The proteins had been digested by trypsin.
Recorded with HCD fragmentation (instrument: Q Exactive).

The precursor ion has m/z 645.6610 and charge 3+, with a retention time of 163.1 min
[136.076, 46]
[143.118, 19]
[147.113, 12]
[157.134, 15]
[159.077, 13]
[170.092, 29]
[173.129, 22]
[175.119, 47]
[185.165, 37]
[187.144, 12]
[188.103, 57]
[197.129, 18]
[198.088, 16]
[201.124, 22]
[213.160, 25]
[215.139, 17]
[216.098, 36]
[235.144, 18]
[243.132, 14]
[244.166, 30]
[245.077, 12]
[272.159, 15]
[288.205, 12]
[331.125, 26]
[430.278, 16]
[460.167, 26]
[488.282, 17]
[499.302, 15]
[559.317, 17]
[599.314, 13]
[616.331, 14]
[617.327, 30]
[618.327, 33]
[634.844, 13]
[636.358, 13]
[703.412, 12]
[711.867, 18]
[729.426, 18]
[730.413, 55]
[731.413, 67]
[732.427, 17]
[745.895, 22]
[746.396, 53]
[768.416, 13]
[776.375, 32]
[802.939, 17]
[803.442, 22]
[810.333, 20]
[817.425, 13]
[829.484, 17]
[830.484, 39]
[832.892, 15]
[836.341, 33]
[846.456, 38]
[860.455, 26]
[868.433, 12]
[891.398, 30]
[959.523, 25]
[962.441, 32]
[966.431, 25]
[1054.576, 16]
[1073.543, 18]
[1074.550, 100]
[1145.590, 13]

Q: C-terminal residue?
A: Arginine (R)

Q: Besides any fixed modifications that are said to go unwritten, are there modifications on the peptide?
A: Yes, the following: carbamidomethylation on C13.

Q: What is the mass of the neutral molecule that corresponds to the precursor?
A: 1933.961 Da, the result of (m/z minus 1.00728) times 3.

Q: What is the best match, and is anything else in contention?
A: SKETGILMLADGC(cam)EAALR (confidence 99%)

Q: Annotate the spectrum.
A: y1 = 175.119 | y2 = 288.205 | y4 = 430.278 | y5 = 559.317 | y7 = 776.375 | y8 = 891.398 | y9 = 962.441 | b6 = 616.331 | b7 = 729.426 | b8 = 860.455 | b6-NH3 = 599.314

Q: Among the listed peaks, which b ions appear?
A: b6, b7 and b8.